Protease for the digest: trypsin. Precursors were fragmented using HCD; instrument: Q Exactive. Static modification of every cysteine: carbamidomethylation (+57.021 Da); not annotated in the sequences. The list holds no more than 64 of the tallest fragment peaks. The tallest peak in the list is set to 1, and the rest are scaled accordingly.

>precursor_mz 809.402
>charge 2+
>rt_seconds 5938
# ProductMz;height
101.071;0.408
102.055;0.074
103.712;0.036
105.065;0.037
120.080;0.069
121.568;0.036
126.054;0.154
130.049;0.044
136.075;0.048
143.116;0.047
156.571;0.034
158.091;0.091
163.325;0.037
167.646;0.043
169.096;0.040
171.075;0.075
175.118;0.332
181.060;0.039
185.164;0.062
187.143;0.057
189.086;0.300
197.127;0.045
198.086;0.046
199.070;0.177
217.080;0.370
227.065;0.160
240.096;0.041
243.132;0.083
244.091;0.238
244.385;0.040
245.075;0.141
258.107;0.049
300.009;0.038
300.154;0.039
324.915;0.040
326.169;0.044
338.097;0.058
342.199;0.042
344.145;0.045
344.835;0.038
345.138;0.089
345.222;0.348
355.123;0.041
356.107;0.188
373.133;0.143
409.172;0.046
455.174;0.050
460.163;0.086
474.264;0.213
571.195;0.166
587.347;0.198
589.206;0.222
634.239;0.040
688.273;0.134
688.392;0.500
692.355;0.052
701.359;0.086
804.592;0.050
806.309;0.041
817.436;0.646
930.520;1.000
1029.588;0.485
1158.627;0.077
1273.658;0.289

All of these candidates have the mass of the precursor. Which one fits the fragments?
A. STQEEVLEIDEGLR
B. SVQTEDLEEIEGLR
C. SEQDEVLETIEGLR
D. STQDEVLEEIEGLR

SEQDEVLETIEGLR, choice C.

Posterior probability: 99%
Annotated peaks: {"101.071": "Q immonium", "102.055": "E immonium", "158.091": "y(1)-17", "175.118": "y(1)", "189.086": "a(2)", "199.070": "b(2)-18", "217.080": "b(2)", "227.065": "int DE-18", "240.096": "int EQ-18", "243.132": "int LE", "244.091": "int QD", "245.075": "int DE", "258.107": "int EQ", "300.154": "int IEG", "342.199": "int EVL", "344.145": "int DEV", "345.138": "b(3)", "345.222": "y(3)", "355.123": "int EQD-18", "373.133": "int EQD", "460.163": "b(4)", "474.264": "y(4)", "571.195": "b(5)-18", "587.347": "y(5)", "589.206": "b(5)", "688.273": "b(6)", "688.392": "y(6)", "692.355": "y(12)-18^2+", "701.359": "y(12)^2+", "817.436": "y(7)", "930.520": "y(8)", "1029.588": "y(9)", "1158.627": "y(10)", "1273.658": "y(11)"}